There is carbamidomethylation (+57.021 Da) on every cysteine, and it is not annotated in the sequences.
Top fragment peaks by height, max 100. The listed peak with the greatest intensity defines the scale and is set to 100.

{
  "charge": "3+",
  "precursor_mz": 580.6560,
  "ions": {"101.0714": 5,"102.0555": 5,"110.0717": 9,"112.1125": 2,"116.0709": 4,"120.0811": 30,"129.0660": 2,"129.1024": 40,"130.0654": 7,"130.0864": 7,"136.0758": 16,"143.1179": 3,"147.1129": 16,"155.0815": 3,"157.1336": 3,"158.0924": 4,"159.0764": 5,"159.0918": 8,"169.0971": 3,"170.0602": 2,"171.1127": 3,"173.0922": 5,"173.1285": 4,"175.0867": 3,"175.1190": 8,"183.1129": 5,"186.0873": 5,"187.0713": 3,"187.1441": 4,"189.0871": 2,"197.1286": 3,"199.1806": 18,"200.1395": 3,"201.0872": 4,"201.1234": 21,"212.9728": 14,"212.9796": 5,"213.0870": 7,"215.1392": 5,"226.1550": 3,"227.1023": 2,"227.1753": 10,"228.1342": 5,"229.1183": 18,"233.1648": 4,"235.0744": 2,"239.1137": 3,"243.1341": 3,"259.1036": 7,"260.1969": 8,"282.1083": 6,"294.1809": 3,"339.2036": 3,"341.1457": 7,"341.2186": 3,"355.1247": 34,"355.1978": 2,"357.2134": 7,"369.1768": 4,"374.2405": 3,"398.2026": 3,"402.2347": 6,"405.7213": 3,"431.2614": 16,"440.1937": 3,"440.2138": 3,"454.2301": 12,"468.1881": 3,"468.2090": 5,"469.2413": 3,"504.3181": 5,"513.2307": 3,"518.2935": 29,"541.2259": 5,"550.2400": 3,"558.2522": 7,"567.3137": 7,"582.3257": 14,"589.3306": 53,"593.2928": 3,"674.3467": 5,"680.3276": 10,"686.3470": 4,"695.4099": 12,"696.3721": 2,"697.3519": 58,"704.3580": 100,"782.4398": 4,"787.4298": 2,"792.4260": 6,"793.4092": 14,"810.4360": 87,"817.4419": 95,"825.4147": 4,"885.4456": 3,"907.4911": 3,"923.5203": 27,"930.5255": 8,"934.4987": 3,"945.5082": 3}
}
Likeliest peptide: DLKPENLLLDASGNLK
Match probability: 0.99
PTMs: none
Elemental formula: C76H130N20O26
Theoretical neutral mass: 1738.9465 Da
Precursor error: -0.2 ppm
Matched intensity: 68%
Order not fixed by the main ion series: D1-L2, P4-N6
Ion assignments:
E immonium: 102.0555
y1-H2O: 129.1024
y1-NH3: 130.0864
y1: 147.1129
internal AS: 159.0764
internal DA: 187.0713
internal LL-CO: 199.1806
internal NL-CO: 200.1395
a2: 201.1234
internal KP: 226.1550
internal PE: 227.1023
internal LL: 227.1753
internal NL: 228.1342
b2: 229.1183
internal SGN: 259.1036
y2: 260.1969
b3-H2O: 339.2036
internal PEN: 341.1457
internal NLL: 341.2186
internal KPE: 355.1978
b3: 357.2134
y3: 374.2405
b7++: 405.7213
y4: 431.2614
internal PENL: 454.2301
internal KPEN: 469.2413
y5: 518.2935
b10-H2O++: 567.3137
y6: 589.3306
b6-NH3: 680.3276
y7-H2O: 686.3470
b6: 697.3519
y7: 704.3580
a7: 782.4398
b7-H2O: 792.4260
b7-NH3: 793.4092
b7: 810.4360
y8: 817.4419
b8: 923.5203
y9: 930.5255

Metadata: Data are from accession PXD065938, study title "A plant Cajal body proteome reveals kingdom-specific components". The biological material was derived from Nicotiana benthamiana. Experimental condition: material: leaf; extract: streptavidin-enriched biotinylated proteins; treatment: biotin labelling; method: Q Exactive HF, top7; pooled peak list. Digestion: trypsin. The software merged each recognised isotope cluster into one peak at charge 1.